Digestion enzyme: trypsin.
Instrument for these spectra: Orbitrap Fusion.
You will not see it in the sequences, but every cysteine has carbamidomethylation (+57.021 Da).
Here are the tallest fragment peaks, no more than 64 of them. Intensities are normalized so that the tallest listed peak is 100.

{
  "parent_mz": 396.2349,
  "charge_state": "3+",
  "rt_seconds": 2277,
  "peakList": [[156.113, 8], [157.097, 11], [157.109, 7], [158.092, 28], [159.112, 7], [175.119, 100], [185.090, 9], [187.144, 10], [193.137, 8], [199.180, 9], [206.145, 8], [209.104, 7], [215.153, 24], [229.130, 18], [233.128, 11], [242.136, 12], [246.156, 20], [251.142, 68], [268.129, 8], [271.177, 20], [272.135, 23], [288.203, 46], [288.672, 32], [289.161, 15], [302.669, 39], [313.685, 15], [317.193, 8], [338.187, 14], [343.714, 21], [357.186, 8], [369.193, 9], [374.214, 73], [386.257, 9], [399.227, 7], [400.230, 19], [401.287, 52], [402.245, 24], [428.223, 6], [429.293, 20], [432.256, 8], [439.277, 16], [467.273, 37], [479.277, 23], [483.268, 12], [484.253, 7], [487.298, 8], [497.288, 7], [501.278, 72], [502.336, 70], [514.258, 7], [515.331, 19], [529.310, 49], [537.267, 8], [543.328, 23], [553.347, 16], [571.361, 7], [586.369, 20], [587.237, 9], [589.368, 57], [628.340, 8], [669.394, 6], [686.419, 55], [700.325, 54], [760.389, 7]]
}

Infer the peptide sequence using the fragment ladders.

Converting the precursor at m/z 396.2349 (3+) to neutral mass gives 1185.683 Da.

For the y series, read from the C-terminus and start from water plus a proton (19.018):
y1 175.119: +156.101 = R
y2 288.203: +113.084 = L/I
y3 401.287: +113.084 = L/I
y4 502.336: +101.049 = T
y5 589.368: +87.032 = S
y6 686.419: +97.051 = P
How far from the last y ion to MH+? 500.27 = unidentified residues

Result: [gap 500.27]PSTLLR, incomplete where a mass is shown. Any L could be I.

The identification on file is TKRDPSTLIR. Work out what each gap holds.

- TKRD: calculated 500.271, observed 500.27
Calculated mass 1185.683 Da; observed 1185.683 Da.

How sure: 0.99
Ion assignments:
175.119	y1
501.278	b4
502.336	y4
251.142	b4^2+
589.368	y5
686.419	y6
401.287	y3
288.203	y2
158.092	y1-NH3
272.135	int(RD)
479.277	y8^2+
543.328	y9^2+
343.714	y6^2+
271.177	y2-NH3
400.230	int(KRD)
483.268	b4-H2O
242.136	b4-H2O^2+
157.097	int(PS-CO)
185.090	int(PS)
571.361	y5-H2O
484.253	b4-NH3
157.109	y1-H2O
669.394	y6-NH3